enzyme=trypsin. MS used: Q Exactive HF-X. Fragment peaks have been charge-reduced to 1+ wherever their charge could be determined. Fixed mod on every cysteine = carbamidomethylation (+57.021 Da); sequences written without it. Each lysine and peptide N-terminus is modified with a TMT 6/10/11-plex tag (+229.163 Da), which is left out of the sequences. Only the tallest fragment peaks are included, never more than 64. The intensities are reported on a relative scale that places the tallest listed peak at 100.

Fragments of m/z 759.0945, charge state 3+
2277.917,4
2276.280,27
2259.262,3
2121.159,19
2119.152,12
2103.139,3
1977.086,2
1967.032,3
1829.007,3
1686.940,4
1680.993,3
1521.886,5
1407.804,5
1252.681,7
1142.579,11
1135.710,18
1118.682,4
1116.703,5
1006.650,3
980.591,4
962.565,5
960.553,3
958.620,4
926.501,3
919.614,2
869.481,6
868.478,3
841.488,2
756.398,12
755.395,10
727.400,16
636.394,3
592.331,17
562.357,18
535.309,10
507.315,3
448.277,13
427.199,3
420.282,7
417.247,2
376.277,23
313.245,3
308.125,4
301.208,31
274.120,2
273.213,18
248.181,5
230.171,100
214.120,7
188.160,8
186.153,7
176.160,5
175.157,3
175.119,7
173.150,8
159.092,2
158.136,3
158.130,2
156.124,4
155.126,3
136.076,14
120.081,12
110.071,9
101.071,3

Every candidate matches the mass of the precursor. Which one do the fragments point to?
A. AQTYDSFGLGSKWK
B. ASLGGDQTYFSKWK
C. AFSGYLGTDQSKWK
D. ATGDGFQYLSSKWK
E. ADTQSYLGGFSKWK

Candidate C.

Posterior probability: 99%
Annotated peaks: 101.071: immonium Q, 120.081: immonium F, 136.076: immonium Y, 159.092: immonium W, 230.171: whole tag, 273.213: a1+, 301.208: b1+, 308.125: int. SGY, 376.277: y1+, 420.282: a2+, 448.277: b2+, 507.315: a3+, 535.309: b3+, 562.357: y2+, 592.331: b4+, 727.400: a5+, 755.395: b5+, 868.478: b6+, 919.614: y3+, 1006.650: y4+, 1116.703: y5-H2O+, 1407.804: y8+